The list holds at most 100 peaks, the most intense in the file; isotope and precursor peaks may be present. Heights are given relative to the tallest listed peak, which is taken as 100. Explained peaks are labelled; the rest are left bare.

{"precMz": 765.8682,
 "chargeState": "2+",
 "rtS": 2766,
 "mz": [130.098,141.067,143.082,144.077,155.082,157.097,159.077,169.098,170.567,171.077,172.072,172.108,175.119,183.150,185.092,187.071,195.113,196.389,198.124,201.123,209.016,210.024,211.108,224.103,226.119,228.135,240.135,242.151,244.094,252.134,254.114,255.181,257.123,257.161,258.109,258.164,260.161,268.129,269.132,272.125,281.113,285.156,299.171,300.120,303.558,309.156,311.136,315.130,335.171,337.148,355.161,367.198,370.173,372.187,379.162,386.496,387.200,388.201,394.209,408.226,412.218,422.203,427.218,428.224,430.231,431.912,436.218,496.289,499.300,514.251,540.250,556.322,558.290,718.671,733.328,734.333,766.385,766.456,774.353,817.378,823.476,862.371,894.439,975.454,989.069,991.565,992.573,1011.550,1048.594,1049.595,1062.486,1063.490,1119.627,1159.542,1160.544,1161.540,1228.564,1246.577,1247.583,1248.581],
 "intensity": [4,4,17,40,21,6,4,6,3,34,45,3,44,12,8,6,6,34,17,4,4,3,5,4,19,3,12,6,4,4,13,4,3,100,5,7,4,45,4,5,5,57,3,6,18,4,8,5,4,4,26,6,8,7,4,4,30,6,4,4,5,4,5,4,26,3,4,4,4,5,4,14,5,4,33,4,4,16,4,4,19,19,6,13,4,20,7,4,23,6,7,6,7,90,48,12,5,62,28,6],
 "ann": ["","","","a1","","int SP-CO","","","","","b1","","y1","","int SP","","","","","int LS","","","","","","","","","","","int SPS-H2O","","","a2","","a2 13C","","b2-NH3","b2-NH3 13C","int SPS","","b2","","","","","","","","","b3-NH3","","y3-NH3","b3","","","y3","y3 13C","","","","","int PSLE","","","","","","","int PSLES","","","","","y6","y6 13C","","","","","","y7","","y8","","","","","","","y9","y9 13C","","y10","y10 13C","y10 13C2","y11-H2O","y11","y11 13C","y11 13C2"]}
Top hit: [+57.0215]-NLSPSLESC[+57.0215]VPDR 75%
Measured neutral mass: 1529.722 Da

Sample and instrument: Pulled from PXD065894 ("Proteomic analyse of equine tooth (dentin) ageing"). The sample analysed here came from Equus caballus. Sample conditions: material: dentin. The digest was prepared with trypsin. For these measurements the instrument was Q Exactive HF.